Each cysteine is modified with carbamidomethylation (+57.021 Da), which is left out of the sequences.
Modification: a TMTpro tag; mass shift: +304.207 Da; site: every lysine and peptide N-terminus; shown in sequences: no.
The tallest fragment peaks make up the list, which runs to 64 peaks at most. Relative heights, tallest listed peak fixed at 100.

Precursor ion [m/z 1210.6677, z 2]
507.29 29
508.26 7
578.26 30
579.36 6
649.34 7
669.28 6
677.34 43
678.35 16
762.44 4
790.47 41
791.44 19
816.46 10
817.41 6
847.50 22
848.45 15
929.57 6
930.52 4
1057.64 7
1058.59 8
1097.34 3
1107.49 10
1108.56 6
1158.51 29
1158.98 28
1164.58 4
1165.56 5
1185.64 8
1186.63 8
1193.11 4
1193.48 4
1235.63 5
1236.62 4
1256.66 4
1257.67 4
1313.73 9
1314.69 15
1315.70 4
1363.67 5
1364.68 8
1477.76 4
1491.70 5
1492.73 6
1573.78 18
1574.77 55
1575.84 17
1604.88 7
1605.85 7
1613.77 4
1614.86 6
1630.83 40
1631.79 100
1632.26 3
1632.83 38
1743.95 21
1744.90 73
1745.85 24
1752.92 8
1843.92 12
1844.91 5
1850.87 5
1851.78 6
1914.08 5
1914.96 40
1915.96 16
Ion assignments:
ion	m/z
b2	507.29
b2 isotope	508.26
b3	578.26
b3 isotope	579.36
a4	649.34
y6	669.28
b4	677.34
b4 isotope	678.35
a5	762.44
b5	790.47
b5 isotope	791.44
y7	816.46
y7 isotope	817.41
b6	847.50
b6 isotope	848.45
y8	929.57
y8 isotope	930.52
y9	1057.64
b8	1107.49
b8 isotope	1108.56
b9	1164.58
y10	1185.64
b10	1235.63
b10 isotope	1236.62
y11	1256.66
y11 isotope	1257.67
y12	1313.73
b11	1363.67
b12	1491.70
b12 isotope	1492.73
y14	1573.78
b13	1604.88
b13 isotope	1605.85
y15-NH3	1613.77
y15	1630.83
y16	1743.95
b15	1850.87
b15 isotope	1851.78
y18	1914.08
Peptide: SDAVLGPYGAQQLFVNALPR
Estimated confidence: high, 99%
Other possibilities: -
Modified residues: only the fixed ones
Elemental formula: C104[13C]7H175N27[15N]2O31
Mass error: +1.0 ppm
Backbone bonds with an ion: 13 of 19
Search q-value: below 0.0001
Source protein: Uncharacterized protein (KY5_6407c, A0A291QJ05)
Species: Streptomyces formicae
Order not fixed by the main ion series: S1-D2, P7-Y8, N16-R20

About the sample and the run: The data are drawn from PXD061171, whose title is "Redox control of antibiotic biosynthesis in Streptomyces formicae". Organism of origin: Streptomyces formicae. Sample conditions: material: whole-cell biomass; medium: SFM agar; time: 5 days growth. Enzyme: trypsin. These are CID spectra acquired on Orbitrap Eclipse. Fragment m/z values are accurate only to about 0.5.